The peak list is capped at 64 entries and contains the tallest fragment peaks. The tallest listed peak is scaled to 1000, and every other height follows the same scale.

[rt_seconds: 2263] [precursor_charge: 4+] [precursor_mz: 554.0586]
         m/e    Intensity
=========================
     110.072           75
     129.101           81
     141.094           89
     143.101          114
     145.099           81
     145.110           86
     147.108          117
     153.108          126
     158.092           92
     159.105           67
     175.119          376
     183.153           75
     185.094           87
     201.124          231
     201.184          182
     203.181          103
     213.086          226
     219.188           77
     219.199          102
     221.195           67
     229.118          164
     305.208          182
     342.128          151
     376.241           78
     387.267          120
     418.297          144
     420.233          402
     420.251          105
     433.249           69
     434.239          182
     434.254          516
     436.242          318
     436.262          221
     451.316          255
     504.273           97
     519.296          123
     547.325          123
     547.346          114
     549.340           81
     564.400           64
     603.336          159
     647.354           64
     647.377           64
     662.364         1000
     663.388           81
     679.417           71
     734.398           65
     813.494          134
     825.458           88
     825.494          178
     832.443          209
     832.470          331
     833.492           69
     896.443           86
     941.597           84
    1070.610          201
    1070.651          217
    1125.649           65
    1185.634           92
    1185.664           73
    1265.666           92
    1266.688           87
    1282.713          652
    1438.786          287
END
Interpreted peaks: [(175.119, "y1"), (387.267, "y3"), (941.597, "y8"), (1070.651, "y9"), (1185.664, "y10"), (1282.713, "y11"), (1438.786, "y13"), (434.254, "b1"), (547.346, "b2"), (662.364, "b3"), (832.470, "b5"), (158.092, "y1-NH3"), (825.494, "y7-NH3"), (1265.666, "y11-NH3"), (825.458, "y15-NH3++"), (185.094, "int(PD-CO)"), (201.124, "int(ID-CO)"), (213.086, "int(PD)"), (229.118, "int(ID)"), (342.128, "int(PDE)")]
Top candidate: (itraq8)-EIDIGVPDEVGRLEVLR (0.99)
Modified residues: an iTRAQ 8-plex tag on the N-terminus | Share of listed intensity explained: 49% | Cleavages seen: 11 of 16 | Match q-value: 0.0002 | Precursor neutral mass: 2212.205 Da | Residues whose order the peaks leave open: V10-E14, V15-L16

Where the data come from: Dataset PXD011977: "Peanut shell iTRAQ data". The specimen is from Arachis hypogaea. Conditions of this sample: run type: fraction series; material: shell; extract: high-pH reversed-phase peptide fraction; itraq channels: mixed treatment conditions. Enzyme: trypsin. Note that the instrument was TripleTOF 5600.